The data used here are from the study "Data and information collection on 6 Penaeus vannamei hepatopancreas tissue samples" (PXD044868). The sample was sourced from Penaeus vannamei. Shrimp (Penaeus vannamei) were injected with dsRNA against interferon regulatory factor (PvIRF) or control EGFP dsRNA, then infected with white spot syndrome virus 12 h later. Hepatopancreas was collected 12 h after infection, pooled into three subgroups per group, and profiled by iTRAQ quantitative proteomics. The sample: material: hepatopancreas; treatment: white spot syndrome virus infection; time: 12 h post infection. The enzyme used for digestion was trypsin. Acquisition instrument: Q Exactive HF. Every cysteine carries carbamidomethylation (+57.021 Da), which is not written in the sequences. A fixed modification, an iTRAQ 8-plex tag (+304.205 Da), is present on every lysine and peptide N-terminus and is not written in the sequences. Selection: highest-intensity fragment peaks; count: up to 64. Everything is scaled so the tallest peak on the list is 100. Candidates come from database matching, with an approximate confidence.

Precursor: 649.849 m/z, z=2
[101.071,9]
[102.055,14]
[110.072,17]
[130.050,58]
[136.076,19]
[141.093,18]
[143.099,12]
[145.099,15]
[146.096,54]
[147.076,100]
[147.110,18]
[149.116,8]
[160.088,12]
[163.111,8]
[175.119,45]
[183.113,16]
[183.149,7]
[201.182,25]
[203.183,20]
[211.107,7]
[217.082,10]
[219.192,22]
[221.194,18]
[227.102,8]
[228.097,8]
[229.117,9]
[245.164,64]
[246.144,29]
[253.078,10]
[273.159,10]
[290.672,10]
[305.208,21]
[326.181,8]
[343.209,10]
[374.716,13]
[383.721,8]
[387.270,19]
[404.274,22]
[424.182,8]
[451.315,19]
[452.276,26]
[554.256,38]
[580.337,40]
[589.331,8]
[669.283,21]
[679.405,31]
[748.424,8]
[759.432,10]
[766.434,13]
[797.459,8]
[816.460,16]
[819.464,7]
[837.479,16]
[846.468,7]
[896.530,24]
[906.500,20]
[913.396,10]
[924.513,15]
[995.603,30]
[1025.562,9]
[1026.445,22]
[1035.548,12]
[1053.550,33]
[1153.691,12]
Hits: {"FQVSASEVQ": "high"}
Modified residues: only the fixed ones
Calculated mass: 1297.6821 Da
Explained intensity: 35%
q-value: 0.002
Precursor neutral mass: 1297.683 Da
Termini: one end was not made by the enzyme
Stretches of unproven order: none
Assignments: 101.071 (imm(Q)), 102.055 (imm(E)), 130.050 (y1-NH3), 147.076 (y1), 229.117 (y2-NH3), 246.144 (y2), 452.276 (b1), 580.337 (b2), 679.405 (b3), 748.424 (b4-H2O), 766.434 (b4), 819.464 (b5-H2O), 837.479 (b5), 906.500 (b6-H2O), 924.513 (b6), 1035.548 (b7-H2O), 1053.550 (b7)